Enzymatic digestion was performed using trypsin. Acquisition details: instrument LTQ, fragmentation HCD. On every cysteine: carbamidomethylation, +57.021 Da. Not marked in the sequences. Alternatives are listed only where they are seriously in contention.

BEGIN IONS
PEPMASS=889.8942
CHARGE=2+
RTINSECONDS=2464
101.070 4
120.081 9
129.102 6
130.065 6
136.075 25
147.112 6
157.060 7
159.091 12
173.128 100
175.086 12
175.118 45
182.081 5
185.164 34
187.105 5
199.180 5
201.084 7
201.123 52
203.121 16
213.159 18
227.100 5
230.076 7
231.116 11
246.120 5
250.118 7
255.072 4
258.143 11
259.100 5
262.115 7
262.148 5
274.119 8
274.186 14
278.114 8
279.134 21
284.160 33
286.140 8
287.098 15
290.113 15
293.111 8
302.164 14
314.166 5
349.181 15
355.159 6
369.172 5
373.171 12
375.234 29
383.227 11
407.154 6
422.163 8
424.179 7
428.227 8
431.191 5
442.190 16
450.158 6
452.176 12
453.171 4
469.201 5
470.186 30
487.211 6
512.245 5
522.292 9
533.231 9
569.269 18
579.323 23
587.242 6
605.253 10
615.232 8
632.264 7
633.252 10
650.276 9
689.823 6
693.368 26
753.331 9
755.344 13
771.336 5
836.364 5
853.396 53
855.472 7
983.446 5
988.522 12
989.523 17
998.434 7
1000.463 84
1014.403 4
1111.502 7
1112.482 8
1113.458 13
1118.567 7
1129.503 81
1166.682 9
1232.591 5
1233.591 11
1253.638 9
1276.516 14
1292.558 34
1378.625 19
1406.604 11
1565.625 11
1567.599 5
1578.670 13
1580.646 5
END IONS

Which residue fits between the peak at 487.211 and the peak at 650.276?
Delta = 163.065; match: tyrosine (Y) (residue mass 163.063).

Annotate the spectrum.
ion	m/z
immonium F	120.081
immonium Y	136.075
a2	173.128
y1	175.118
b2	201.123
int(DN)	230.076
int(NY-CO)	250.118
b3	258.143
y2	274.186
int(NY)	278.114
int(LGD)	286.140
int(GDN)	287.098
int(YE)	293.111
b4-H2O	355.159
b4	373.171
y3	375.234
int(NYE)	407.154
int(GDNY)	450.158
b5-H2O	469.201
b5-NH3	470.186
b5	487.211
y5	579.323
b6-H2O	632.264
b6-NH3	633.252
b6	650.276
y6	693.368
y7-NH3	836.364
y7	853.396
y8-NH3	983.446
y8	1000.463
y9-H2O	1111.502
y9-NH3	1112.482
y9	1129.503
y10	1292.558
y11	1406.604
y13	1578.670

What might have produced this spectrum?
1. SLGDNYEFCNGFTVR [99%]

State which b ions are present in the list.
b2, b3, b4, b5 and b6.